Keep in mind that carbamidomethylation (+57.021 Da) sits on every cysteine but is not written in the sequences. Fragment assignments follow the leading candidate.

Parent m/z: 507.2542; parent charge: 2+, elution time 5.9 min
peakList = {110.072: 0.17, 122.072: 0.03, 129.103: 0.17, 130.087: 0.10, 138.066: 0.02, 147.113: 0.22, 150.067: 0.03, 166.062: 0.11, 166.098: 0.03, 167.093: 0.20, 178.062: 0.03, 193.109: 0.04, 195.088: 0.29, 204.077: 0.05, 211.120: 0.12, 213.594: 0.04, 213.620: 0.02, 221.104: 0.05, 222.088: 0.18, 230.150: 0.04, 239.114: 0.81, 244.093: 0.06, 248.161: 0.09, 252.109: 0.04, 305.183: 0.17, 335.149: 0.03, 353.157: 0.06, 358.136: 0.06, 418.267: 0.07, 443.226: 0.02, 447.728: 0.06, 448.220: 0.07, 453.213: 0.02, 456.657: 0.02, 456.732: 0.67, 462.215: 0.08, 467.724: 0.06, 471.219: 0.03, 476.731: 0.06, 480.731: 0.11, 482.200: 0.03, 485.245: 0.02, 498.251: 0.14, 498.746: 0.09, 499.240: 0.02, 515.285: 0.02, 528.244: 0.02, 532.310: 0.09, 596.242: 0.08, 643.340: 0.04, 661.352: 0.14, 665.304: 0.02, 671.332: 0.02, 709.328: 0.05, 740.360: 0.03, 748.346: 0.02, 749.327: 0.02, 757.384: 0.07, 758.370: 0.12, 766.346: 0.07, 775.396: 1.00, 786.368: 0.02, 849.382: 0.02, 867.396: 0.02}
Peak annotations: 110.07 is immonium H, 129.10 is y(1)-H2O, 130.09 is y(1)-NH3, 147.11 is y(1), 211.12 is a(2), 221.10 is b(2)-H2O, 230.15 is y(2)-H2O, 239.11 is b(2), 244.09 is int(NE), 248.16 is y(2), 252.11 is int(HN), 305.18 is y(3), 335.15 is b(3)-H2O, 353.16 is b(3), 358.14 is int(NEN), 418.27 is y(4), 447.73 is y(8)-H2O++, 448.22 is y(8)-NH3++, 456.73 is y(8)++, 471.22 is int(NENL), 482.20 is b(4), 498.25 is prec-H2O++, 498.75 is prec-NH3++, 515.29 is y(5)-NH3, 532.31 is y(5), 596.24 is b(5), 643.34 is y(6)-H2O, 661.35 is y(6), 709.33 is b(6), 748.35 is b(7)-H2O, 749.33 is b(7)-NH3, 757.38 is y(7)-H2O, 758.37 is y(7)-NH3, 766.35 is b(7), 775.40 is y(7), 849.38 is b(8)-H2O, 867.40 is b(8)
Hits: {"THNENLGTK": "99%"}
PTMs: none
Calculated monoisotopic mass: 1012.4938 Da
Cleavages seen: 8 of 8
Source protein: Large ribosomal subunit protein uL1 (rpl10a, Q6PC69)
Position in protein: 138-146
Taxon: Danio rerio

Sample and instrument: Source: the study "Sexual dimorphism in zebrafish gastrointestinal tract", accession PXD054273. The sample under study is from Danio rerio. Experimental condition: material: gastrointestinal tract. The digesting enzyme was trypsin. Instrument: Q Exactive HF (fragmentation by HCD).